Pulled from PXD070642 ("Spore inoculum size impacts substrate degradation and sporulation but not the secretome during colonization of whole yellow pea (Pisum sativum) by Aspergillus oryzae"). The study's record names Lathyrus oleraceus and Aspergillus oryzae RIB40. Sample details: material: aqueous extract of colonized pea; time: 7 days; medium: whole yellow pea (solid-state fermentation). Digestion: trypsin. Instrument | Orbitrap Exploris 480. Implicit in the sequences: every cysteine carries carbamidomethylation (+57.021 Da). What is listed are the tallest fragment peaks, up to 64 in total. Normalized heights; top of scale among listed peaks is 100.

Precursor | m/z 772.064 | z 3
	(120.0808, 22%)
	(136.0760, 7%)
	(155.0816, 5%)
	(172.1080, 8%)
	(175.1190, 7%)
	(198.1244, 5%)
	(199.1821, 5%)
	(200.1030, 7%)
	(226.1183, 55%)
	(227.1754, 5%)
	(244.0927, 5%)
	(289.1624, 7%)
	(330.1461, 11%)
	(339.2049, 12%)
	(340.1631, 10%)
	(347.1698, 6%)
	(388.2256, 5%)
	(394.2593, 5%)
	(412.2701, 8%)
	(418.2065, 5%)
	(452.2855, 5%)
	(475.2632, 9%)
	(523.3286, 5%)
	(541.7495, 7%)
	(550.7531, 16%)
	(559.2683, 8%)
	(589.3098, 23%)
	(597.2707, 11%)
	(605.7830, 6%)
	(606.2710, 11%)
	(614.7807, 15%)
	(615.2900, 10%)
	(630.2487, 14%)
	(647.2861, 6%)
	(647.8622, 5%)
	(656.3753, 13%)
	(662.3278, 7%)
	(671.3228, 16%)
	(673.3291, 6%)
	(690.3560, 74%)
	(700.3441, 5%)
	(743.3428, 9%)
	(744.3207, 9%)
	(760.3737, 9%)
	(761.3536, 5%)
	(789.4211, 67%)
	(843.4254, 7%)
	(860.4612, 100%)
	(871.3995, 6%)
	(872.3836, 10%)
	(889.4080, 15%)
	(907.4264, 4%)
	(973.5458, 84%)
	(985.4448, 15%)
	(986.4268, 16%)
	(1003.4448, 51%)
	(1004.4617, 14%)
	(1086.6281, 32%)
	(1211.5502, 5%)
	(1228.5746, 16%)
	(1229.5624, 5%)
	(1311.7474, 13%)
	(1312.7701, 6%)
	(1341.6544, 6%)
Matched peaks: y1 at 175.1190, y2 at 289.1624, y3 at 388.2256, y4 at 475.2632, y5 at 589.3098, y6 at 690.3560, y7 at 789.4211, y8 at 860.4612, y9 at 973.5458, y10 at 1086.6281, y12 at 1311.7474, y12++ at 656.3753, b2 at 200.1030, b3 at 347.1698, b4 at 418.2065, b6 at 647.2861, b7 at 760.3737, b8 at 889.4080, b9 at 1003.4448, b11 at 1228.5746, b12 at 1341.6544, y6-NH3 at 673.3291, y8-NH3 at 843.4254, y12-NH3++ at 647.8622, b3-NH3 at 330.1461, b6-NH3 at 630.2487, b7-NH3 at 743.3428, b8-H2O at 871.3995, b8-NH3 at 872.3836, b9-H2O at 985.4448, b9-NH3 at 986.4268, b11-NH3 at 1211.5502, a2 at 172.1080, PQ-CO internal at 198.1244, LL-CO internal at 199.1821, PQ internal at 226.1183, LL internal at 227.1754, EN internal at 244.0927, PQL internal at 339.2049, NPQ internal at 340.1631, PQLL internal at 452.2855, PQLLA internal at 523.3286, Imm-F at 120.0808
Match: QAFANDLENPQLLAVTNSVNR
Confidence in the match: confident
Mods: none
Calculated monoisotopic mass: 2313.1713 Da
Explained intensity: 81%
Precursor neutral mass: 2313.170 Da
Order taken from the database: Q1-A2, N5-D6, P10-Q11